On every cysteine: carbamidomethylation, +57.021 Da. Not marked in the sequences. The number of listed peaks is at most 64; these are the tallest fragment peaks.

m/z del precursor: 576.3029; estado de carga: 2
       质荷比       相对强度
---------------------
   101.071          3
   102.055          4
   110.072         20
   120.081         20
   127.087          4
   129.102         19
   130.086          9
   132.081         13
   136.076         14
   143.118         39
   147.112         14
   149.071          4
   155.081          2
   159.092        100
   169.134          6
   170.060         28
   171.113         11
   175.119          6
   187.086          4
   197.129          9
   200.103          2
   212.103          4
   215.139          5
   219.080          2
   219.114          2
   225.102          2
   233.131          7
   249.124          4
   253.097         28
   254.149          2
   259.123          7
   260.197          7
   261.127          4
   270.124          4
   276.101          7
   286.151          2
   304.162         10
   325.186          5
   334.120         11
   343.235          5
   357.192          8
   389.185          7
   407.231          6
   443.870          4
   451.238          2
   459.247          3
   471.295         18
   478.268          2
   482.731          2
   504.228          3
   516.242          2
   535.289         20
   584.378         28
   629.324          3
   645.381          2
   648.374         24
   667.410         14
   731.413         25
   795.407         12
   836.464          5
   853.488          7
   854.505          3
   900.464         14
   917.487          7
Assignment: AVWM(ox)LGAM(ox)LK
Est. probability: 99%
Chemical formula: C52H86N12O13S2
Precursor error: +2.9 ppm
Backbone bonds with an ion: 8 of 9
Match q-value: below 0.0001
Source protein: Antigen TyF1 (FUT82_14230, A0A0B7GSH7)
Location: 136-145
Order taken from the database: A1-V2
Ions assigned: y1-H2O at 129.10, y1-NH3 at 130.09, a2 at 143.12, y1 at 147.11, immonium W at 159.09, b2 at 171.11, y2 at 260.20, internal GAM(ox) at 276.10, y3-CH4SO at 343.24, b3 at 357.19, internal M(ox)LGA at 389.19, y3 at 407.23, y5-CH4SO at 471.30, y4 at 478.27, y8-NH3 2+ at 482.73, b4 at 504.23, y5 at 535.29, y6-CH4SO at 584.38, y6 at 648.37, y7-CH4SO at 731.41, y7 at 795.41, y8-CH4SO at 917.49

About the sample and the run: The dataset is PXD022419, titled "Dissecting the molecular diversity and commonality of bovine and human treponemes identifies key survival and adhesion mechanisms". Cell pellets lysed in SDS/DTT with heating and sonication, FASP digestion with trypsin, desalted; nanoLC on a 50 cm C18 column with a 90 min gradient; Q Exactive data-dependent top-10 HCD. Sample details: material: cell pellet. Digestion of the proteins employed trypsin. Spectra were acquired on Q Exactive.